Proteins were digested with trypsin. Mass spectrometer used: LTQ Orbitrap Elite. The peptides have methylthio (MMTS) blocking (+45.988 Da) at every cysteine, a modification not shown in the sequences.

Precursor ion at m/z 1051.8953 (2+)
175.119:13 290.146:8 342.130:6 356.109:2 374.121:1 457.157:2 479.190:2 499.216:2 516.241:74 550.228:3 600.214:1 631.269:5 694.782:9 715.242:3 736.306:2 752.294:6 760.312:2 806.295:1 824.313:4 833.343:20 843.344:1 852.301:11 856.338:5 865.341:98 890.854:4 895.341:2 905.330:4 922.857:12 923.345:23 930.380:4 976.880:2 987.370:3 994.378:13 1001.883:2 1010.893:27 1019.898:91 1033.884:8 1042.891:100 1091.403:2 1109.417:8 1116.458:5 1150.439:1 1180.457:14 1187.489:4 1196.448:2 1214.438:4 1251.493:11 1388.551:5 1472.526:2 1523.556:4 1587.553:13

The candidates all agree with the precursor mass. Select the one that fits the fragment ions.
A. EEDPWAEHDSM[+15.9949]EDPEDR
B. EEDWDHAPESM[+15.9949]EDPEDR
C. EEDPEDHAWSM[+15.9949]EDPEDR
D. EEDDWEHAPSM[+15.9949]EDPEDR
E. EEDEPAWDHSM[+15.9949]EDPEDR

It's C: EEDPEDHAWSM[+15.9949]EDPEDR. Ion types: b and y; matched: 14 for A, 14 for B, 23 for C, 14 for D and 16 for E.

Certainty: secure
Annotation: 175.119: y1; 290.146: y2; 516.241: y4; 631.269: y5; 760.312: y6; 994.378: y8; 1180.457: y9; 1251.493: y10; 1388.551: y11; 694.782: y11(2+); 752.294: y12(2+); 865.341: y14(2+); 922.857: y15(2+); 987.370: y16(2+); 374.121: b3; 600.214: b5; 715.242: b6; 852.301: b7; 923.345: b8; 1109.417: b9; 1196.448: b10; 1472.526: b12; 1587.553: b13; 499.216: y4-NH3; 843.344: y7-CH4SO; 930.380: y8-CH4SO; 1116.458: y9-CH4SO; 1187.489: y10-CH4SO; 833.343: y14-CH4SO(2+); 856.338: y14-H2O(2+); 890.854: y15-CH4SO(2+); 356.109: b3-H2O; 905.330: b8-H2O; 1091.403: b9-H2O; 1523.556: b13-CH4SO; 895.341: a8; 1019.898: precursor-CH4SO(2+); 1042.891: precursor-H2O(2+); 342.130: internal EDP; 457.157: internal DPED; 479.190: internal PEDH; 550.228: internal PEDHA; 736.306: internal PEDHAW